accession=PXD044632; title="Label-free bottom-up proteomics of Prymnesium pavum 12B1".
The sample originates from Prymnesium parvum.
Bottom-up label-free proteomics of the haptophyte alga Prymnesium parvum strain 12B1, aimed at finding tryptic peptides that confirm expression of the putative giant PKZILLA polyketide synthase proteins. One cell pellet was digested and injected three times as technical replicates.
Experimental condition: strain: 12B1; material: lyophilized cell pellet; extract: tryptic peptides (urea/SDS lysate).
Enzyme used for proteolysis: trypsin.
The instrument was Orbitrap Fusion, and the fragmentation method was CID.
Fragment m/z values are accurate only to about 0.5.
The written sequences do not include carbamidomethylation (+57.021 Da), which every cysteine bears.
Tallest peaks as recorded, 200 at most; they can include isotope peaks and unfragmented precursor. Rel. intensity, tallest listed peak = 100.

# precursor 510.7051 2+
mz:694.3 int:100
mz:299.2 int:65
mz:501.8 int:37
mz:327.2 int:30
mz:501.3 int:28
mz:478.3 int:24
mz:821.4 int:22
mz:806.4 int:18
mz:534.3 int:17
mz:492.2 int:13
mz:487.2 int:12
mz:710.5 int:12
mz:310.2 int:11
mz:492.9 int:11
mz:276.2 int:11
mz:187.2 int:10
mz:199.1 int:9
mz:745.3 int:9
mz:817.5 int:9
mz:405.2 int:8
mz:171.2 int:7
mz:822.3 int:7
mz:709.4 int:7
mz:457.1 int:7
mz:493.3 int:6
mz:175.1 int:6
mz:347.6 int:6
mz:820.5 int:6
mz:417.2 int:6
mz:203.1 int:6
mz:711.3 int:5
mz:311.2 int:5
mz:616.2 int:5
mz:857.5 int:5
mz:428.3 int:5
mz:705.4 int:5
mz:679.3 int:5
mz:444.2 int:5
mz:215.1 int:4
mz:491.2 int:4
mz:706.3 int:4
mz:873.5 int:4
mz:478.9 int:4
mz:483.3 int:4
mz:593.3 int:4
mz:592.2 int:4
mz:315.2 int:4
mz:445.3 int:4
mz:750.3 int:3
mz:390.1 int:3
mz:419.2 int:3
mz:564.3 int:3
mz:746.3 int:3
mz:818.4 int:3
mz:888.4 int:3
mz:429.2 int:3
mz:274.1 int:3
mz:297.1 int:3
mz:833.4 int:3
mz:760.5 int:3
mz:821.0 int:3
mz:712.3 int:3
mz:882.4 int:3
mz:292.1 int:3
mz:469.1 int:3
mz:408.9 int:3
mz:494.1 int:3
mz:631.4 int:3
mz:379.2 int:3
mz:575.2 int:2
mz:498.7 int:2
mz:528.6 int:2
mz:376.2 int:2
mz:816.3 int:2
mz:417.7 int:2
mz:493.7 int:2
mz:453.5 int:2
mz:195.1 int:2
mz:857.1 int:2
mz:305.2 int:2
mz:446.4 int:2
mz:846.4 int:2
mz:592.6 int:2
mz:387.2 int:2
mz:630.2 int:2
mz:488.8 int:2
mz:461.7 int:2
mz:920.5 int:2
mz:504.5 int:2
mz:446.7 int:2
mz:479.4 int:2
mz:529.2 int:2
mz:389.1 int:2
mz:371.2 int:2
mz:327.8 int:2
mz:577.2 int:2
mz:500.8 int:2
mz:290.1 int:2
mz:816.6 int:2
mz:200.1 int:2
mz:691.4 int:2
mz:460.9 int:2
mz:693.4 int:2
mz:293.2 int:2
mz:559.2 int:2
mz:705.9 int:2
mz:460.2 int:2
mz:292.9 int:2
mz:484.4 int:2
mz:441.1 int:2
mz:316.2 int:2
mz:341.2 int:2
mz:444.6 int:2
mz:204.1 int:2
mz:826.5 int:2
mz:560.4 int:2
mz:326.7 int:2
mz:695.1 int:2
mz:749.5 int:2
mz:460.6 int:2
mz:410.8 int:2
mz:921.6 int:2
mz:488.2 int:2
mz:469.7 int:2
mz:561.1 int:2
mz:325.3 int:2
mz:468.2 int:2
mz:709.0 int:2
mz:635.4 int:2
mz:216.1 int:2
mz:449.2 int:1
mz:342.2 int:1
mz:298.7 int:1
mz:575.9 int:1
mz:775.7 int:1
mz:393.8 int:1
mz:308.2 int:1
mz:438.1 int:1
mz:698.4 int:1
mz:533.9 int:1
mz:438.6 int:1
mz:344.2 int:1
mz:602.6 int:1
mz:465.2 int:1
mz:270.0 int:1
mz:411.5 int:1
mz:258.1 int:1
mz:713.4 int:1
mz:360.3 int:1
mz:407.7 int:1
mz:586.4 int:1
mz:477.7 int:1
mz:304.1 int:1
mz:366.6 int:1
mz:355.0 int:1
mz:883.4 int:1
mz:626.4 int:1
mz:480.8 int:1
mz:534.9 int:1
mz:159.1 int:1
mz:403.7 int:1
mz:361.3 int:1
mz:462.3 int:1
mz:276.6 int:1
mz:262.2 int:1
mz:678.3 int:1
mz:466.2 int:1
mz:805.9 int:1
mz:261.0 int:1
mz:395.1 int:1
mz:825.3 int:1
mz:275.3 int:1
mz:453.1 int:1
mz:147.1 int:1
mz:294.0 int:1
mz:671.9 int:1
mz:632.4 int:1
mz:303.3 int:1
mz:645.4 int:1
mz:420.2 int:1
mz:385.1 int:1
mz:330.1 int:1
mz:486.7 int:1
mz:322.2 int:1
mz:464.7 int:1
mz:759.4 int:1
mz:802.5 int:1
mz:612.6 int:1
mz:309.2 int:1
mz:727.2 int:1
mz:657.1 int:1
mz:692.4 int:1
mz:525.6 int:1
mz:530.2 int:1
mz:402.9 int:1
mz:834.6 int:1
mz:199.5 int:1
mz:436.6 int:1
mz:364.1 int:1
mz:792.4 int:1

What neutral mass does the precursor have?
By the relation M = (m/z − 1.00728) × 2, M is 1019.396 Da.

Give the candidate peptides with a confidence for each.
YYCEETR [99%]

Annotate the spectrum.
  694.3 y5
  299.2 a2
  501.8 prec-H2O(2+)
  327.2 b2
  534.3 y4
  487.2 b3
  276.2 y2
  745.3 b5
  405.2 y3
  175.1 y1
  616.2 b4
  746.3 b5 13C
  469.1 b3-H2O
  846.4 b6
  387.2 y3-H2O
  488.2 b3 13C

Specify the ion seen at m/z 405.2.
At m/z 405.2 the ion is y3, which denotes the last 3 residues (ETR), charge 1+.

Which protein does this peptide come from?
Uncharacterized protein (AB1Y20_014405, A0AB34IGP9), residues 143 to 149; it is shared, with other genes numbering 1.

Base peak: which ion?
The ion at m/z 694.3 is y5, corresponding to the last 5 residues (CEETR), charge 1+.

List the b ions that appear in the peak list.
b2, b3, b4, b5 and b6.